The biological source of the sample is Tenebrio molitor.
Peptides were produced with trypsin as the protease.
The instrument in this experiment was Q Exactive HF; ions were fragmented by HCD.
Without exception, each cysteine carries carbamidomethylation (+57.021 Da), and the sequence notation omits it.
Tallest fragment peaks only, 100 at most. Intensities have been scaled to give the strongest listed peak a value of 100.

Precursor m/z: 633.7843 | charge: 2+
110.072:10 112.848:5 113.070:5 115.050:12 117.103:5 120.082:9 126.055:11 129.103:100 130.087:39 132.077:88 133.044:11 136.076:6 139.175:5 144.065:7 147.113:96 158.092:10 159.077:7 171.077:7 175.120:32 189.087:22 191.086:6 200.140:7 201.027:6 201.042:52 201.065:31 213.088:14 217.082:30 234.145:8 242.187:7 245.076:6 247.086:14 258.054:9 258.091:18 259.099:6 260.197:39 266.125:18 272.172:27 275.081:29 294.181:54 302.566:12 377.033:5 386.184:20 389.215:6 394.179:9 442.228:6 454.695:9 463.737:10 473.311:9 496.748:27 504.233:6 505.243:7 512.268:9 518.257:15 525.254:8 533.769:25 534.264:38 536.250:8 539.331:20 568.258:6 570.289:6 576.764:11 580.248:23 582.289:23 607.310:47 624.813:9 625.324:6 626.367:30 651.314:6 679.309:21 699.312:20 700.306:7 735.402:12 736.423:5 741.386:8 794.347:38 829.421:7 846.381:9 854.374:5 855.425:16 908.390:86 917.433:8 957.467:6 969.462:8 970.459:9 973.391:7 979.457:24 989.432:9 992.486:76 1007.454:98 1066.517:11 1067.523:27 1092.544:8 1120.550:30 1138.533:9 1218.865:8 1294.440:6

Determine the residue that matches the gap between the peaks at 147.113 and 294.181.
It works out to 147.068, which fits phenylalanine (F) (residue mass 147.068).

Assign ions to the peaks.
120.08 -> immonium F | 129.10 -> y1-18 | 130.09 -> y1-17 | 133.04 -> immonium C(cam) | 147.11 -> y1 | 247.09 -> a2 | 258.05 -> b2-17 | 275.08 -> b2 | 294.18 -> y2 | 386.18 -> int PCK | 442.23 -> int KPTD | 496.75 -> y8^2 | 576.76 -> y9^2 | 607.31 -> y5 | 699.31 -> int PCKPTD | 735.40 -> y6 | 973.39 -> b8 | 992.49 -> y8

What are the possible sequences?
NCPCKPTDFK, confident